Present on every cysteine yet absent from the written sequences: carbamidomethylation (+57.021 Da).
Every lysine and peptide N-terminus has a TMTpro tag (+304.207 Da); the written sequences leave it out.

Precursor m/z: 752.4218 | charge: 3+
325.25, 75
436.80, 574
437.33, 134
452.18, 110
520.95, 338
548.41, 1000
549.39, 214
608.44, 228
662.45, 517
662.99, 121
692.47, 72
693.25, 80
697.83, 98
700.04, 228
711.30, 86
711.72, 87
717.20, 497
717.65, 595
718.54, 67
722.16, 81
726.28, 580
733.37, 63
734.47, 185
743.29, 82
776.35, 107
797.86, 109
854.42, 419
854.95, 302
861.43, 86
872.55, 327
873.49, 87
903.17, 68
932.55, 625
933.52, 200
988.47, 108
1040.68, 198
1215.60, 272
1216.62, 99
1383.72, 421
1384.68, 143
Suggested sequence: TGETPAAPDAPAPGGLPK
Assignment confidence: strong, 90%
Molecular formula: C88[13C]14H165N21[15N]4O31
Theoretical neutral mass: 2254.2454 Da
Matched intensity: 65%
Cleavages seen: 10 of 17
Protein's organism: Streptomyces formicae
Residues whose order the peaks leave open: T1-T4, P8-A10, P11-A12, P13-G14
Interpreted peaks: {"548.41": "y_2", "718.54": "y_4", "872.55": "y_6", "436.80": "y_6(2+)", "1040.68": "y_8", "520.95": "y_8(2+)", "662.45": "y_11(2+)", "697.83": "y_12(2+)", "733.37": "y_13(2+)", "693.25": "b_4", "861.43": "b_6", "932.55": "b_7", "1215.60": "b_10", "608.44": "b_10(2+)", "1383.72": "b_12", "692.47": "b_12(2+)", "797.86": "b_15(2+)", "854.42": "b_16(2+)", "903.17": "b_17(2+)", "549.39": "y_2 M+1", "873.49": "y_6 M+1", "933.52": "b_7 M+1", "1216.62": "b_10 M+1", "1384.68": "b_12 M+1"}

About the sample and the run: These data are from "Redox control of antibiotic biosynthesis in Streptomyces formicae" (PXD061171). Sampled organism(s): Streptomyces formicae. Experimental condition: material: whole-cell biomass; medium: SFM agar; time: 5 days growth. Digested with trypsin. These are CID spectra acquired on Orbitrap Eclipse. Fragment masses are of low resolution, good to about 0.5 m/z.